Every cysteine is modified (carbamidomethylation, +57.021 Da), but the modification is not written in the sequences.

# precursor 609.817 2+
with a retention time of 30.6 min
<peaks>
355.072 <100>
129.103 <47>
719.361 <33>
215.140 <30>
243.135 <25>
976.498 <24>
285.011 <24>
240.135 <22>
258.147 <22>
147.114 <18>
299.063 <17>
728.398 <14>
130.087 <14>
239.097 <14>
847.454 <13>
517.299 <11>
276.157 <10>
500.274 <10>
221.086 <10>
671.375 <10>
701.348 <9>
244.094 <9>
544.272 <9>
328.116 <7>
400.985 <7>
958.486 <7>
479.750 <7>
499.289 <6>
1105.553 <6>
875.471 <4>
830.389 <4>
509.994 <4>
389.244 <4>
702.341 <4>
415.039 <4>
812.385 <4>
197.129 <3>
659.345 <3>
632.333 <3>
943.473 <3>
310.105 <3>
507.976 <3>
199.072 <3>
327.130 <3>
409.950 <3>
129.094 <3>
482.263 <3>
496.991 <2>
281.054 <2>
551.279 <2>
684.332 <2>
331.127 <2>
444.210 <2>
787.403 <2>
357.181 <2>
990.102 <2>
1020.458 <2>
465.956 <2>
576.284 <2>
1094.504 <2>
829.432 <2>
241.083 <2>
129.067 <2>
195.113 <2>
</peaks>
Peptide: LEEKSDQLEK (firm, 99%)
PTMs: none
Calculated monoisotopic mass: 1217.6139 Da
Matched intensity: 55%
Cleavages seen: 9 of 9
Protein match: Huntingtin-interacting protein 1-related protein (HIP1R, O75146)
Residues: 507-516
Taxon: Homo sapiens
Peak identities:
<peaks>
355.072 <100> ?
129.103 <47> y1-18
719.361 <33> y6
215.140 <30> a2
243.135 <25> b2
976.498 <24> y8
285.011 <24> ?
240.135 <22> ?
258.147 <22> y2-18
147.114 <18> y1
299.063 <17> ?
728.398 <14> ?
130.087 <14> y1-17
239.097 <14> ?
847.454 <13> y7
517.299 <11> y4
276.157 <10> y2
500.274 <10> b4
221.086 <10> ?
671.375 <10> ?
701.348 <9> y6-18
244.094 <9> DQ internal
544.272 <9> y9-18^2
328.116 <7> ?
400.985 <7> ?
958.486 <7> y8-18
479.750 <7> y8-18^2
499.289 <6> y4-18
1105.553 <6> y9
875.471 <4> ?
830.389 <4> b7
509.994 <4> ?
389.244 <4> y3
702.341 <4> b6
415.039 <4> ?
812.385 <4> b7-18
197.129 <3> ?
659.345 <3> ?
632.333 <3> y5
943.473 <3> b8
310.105 <3> ?
507.976 <3> ?
199.072 <3> ?
327.130 <3> ?
409.950 <3> ?
129.094 <3> ?
482.263 <3> b4-18
496.991 <2> ?
281.054 <2> ?
551.279 <2> ?
684.332 <2> b6-18
331.127 <2> SDQ internal
444.210 <2> SDQL internal
787.403 <2> ?
357.181 <2> DQL internal
990.102 <2> ?
1020.458 <2> ?
465.956 <2> ?
576.284 <2> ?
1094.504 <2> ?
829.432 <2> y7-18
241.083 <2> ?
129.067 <2> ?
195.113 <2> ?
</peaks>

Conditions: Derived from Homo sapiens. Enzyme: trypsin. The experiment used HCD for fragmentation.